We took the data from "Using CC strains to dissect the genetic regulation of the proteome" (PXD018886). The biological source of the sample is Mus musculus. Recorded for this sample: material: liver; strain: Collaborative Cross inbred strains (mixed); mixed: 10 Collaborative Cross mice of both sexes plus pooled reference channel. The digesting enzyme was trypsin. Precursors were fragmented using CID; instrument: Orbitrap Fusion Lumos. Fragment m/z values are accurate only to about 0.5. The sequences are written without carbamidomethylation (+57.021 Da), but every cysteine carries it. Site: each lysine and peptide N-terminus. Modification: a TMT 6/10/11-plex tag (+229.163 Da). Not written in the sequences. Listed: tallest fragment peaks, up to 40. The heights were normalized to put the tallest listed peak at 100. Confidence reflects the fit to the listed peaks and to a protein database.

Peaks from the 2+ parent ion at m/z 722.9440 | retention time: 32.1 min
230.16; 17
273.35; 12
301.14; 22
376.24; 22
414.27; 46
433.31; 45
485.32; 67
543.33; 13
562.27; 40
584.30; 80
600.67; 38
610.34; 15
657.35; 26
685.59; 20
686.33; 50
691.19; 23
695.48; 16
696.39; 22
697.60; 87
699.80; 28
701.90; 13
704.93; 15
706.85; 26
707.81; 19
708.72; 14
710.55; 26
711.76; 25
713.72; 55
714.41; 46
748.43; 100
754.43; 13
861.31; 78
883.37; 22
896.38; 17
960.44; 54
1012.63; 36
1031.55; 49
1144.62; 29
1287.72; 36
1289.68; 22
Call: ALAVLGEEGK - 99%
PTMs: only the fixed ones; Chemical formula: C59[13C]8H115N13[15N]2O19; Backbone bonds with an ion: 9 of 9; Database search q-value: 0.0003; Organism: Mus musculus
Labelled peaks: 273.35 a1, 301.14 b1, 376.24 y1, 414.27 b2, 433.31 y2, 485.32 b3, 562.27 y3, 584.30 b4, 691.19 y4, 697.60 b5, 713.72 parent-H2O^2, 748.43 y5, 754.43 b6, 861.31 y6, 883.37 b7, 960.44 y7, 1012.63 b8, 1031.55 y8, 1144.62 y9